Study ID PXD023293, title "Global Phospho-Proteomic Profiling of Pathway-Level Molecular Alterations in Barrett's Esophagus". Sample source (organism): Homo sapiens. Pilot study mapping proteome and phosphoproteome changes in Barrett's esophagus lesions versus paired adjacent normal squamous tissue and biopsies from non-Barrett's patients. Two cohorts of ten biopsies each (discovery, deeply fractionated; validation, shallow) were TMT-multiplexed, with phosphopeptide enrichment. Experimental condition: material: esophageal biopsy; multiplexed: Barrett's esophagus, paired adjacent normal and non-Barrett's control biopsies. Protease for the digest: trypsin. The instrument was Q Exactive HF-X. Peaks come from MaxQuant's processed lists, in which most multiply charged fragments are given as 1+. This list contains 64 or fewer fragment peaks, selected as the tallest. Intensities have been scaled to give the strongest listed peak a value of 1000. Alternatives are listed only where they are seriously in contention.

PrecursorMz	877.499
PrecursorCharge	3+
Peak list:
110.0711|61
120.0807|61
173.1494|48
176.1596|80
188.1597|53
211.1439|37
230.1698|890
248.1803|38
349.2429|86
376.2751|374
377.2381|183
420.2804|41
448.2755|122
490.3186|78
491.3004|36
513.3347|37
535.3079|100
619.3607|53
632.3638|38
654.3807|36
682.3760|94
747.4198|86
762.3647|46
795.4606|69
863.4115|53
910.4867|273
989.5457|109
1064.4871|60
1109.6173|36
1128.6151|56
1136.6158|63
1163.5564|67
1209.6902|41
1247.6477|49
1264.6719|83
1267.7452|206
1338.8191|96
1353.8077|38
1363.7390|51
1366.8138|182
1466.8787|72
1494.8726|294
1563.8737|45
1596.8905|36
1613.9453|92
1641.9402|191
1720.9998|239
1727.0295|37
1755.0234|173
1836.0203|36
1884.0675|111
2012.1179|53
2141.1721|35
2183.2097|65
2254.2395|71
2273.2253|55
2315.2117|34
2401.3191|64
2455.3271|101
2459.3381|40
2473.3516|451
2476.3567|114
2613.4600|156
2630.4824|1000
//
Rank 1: [TMT6plex]-FASFIDK[TMT6plex]VQFLEQQN[Deamidated]K[TMT6plex]
Reliability: favoured, 80%
Competing matches: [TMT6plex]-FASFIDK[TMT6plex]VQFLEQQ[Deamidated]NK[TMT6plex] (outside chance, 15%)
Positional isomers that this scan does not fully resolve.
Organism: Homo sapiens; Precursor neutral mass: 2629.475 Da
Ions assigned, taking the likeliest candidate:
immonium F	120.0807
whole tag	230.1698
a1	349.2429
y1	376.2751
b1	377.2381
a2	420.2804
b2	448.2755
y2	491.3004
b3	535.3079
y3	619.3607
a4	654.3807
b4	682.3760
y4	747.4198
b5	795.4606
b6	910.4867
y6	989.5457
y7	1136.6158
y8-NH3	1247.6477
y8	1264.6719
b7	1267.7452
a8	1338.8191
y9	1363.7390
b8	1366.8138
a9	1466.8787
b9	1494.8726
a10	1613.9453
b10	1641.9402
y10	1720.9998
a11	1727.0295
b11	1755.0234
y11	1836.0203
b12	1884.0675
b13	2012.1179
y14	2183.2097
y15	2254.2395
precursor	2630.4824